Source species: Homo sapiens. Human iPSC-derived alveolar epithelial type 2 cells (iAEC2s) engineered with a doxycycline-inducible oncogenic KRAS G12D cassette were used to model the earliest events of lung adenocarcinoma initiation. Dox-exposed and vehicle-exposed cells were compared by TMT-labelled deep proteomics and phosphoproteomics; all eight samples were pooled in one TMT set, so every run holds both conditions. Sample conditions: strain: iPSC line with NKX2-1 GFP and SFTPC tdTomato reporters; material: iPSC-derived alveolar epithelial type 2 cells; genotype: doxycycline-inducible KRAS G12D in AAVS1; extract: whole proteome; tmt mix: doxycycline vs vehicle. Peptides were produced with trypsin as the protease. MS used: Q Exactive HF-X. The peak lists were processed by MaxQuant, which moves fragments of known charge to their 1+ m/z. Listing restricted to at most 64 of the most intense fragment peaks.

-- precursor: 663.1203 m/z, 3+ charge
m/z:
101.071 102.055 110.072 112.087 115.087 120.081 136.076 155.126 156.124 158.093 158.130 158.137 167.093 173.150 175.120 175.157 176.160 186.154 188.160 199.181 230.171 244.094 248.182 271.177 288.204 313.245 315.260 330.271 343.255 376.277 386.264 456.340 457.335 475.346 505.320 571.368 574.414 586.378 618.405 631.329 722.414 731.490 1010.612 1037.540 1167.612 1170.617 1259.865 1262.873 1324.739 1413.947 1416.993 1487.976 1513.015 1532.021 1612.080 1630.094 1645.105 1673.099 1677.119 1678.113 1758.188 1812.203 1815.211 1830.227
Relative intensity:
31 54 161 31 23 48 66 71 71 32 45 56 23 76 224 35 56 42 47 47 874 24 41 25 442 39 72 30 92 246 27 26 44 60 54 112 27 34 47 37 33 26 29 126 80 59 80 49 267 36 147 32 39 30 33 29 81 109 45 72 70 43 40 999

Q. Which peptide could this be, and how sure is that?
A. {"(tmt)-ILDK(tmt)QK(tmt)VVK(tmt)": 0.99}

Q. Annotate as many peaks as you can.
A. y1 376.277, y2 475.346, y3 574.414, y6 1416.993, y7 1532.021, y8 1645.105, b1 343.255, b2 456.340, b3 571.368, b6 1413.947, b7 1513.015, b8 1612.080, y2-18 457.335, a1 315.260, imm(Q) 101.071, whole tag 230.171

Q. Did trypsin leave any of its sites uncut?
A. The number of missed sites is 2: after K4 and K6.